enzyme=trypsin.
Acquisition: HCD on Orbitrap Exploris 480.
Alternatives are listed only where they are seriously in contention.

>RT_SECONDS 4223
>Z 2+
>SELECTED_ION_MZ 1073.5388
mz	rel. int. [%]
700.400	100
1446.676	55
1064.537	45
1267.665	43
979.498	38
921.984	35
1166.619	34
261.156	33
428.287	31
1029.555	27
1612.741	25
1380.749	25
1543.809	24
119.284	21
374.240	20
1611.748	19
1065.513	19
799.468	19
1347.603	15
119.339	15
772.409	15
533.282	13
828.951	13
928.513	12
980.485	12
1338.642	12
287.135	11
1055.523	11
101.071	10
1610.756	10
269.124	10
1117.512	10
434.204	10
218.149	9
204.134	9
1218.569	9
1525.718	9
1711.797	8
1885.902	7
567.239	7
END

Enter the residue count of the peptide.
20 residues long.

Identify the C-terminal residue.
K, lysine.

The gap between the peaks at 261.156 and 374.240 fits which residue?
With a residue mass of 113.084, leucine or isoleucine (L/I) matches the gap of 113.084.

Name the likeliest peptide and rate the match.
STN[+0.9840]GEIYLTHTEVPTQLGGK
P(correct): 0.99

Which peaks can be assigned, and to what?
- imm. Q, 101.071
- y2, 204.134
- y3, 261.156
- y4, 374.240
- y7, 700.400
- y14++, 772.409
- y8, 799.468
- y15++, 828.951
- y17++, 921.984
- y9, 928.513
- y18++, 979.498
- y10, 1029.555
- p-H2O++, 1064.537
- b10, 1117.512
- y11, 1166.619
- b11, 1218.569
- y12, 1267.665
- b12, 1347.603
- y13, 1380.749
- b13, 1446.676
- b14-H2O, 1525.718
- y14, 1543.809
- b17, 1885.902